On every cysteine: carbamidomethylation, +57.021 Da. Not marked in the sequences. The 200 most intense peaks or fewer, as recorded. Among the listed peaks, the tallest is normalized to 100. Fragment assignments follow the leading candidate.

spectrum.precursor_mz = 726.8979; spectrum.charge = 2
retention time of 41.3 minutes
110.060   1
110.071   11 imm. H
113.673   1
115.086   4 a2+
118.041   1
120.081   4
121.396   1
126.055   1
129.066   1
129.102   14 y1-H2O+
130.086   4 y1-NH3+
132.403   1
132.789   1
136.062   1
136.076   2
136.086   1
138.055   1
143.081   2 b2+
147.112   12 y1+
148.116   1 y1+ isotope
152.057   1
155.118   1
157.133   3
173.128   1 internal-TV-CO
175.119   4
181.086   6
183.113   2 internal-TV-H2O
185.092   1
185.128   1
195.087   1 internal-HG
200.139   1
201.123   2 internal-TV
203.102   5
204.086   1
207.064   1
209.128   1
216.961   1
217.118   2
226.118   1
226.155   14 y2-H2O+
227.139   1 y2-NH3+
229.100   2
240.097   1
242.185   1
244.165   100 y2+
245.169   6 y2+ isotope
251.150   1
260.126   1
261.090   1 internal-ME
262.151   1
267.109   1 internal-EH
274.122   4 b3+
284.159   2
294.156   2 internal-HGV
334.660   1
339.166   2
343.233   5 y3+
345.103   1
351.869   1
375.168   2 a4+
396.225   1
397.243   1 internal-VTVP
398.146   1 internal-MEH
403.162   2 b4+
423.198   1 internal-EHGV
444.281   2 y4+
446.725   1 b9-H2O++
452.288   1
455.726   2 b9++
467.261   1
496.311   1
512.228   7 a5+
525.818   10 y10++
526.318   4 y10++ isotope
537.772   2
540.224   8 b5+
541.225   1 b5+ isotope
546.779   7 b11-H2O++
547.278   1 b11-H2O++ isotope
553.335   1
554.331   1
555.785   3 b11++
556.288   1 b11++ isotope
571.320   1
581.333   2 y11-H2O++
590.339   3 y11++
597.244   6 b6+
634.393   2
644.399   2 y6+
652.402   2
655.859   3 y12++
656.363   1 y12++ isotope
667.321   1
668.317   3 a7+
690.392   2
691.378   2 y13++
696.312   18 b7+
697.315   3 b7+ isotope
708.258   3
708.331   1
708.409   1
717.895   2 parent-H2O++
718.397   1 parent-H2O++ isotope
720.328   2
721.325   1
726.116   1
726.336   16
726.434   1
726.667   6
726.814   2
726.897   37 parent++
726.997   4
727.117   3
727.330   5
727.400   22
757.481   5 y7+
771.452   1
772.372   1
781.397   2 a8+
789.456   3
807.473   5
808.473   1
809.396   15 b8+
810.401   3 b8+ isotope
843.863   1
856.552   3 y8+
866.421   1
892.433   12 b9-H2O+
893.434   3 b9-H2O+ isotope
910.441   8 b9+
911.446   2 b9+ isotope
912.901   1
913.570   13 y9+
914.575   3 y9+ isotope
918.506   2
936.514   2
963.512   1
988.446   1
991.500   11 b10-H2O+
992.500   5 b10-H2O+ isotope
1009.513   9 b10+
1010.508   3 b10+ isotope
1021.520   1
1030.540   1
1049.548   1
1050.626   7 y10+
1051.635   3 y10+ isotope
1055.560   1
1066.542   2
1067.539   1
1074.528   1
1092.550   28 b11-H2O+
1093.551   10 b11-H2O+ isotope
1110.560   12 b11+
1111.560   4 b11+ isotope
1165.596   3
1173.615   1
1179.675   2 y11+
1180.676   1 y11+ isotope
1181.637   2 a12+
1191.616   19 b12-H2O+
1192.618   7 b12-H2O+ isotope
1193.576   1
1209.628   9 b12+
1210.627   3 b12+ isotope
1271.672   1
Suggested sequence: AAMEHGVLTVTVPK - 99%
Chemical formula: C64H109N17O19S | Theoretical neutral mass: 1451.7806 Da | Mass error: +0.4 ppm | Explained intensity: 75% | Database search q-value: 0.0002 | Protein's organism: Brassica napus | Measured neutral mass: 1451.781 Da | Order not shown by the fragments: none

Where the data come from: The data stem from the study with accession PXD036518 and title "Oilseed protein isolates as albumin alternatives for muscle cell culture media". Recorded for this sample: organism: Brassica napus; material: rapeseed protein isolate; extract: alkaline extraction, acid precipitation, soluble at pH 7.2, ultrafiltration 3 kDa. The proteins were cleaved with trypsin. Spectra were recorded on Orbitrap Exploris 480 using HCD fragmentation.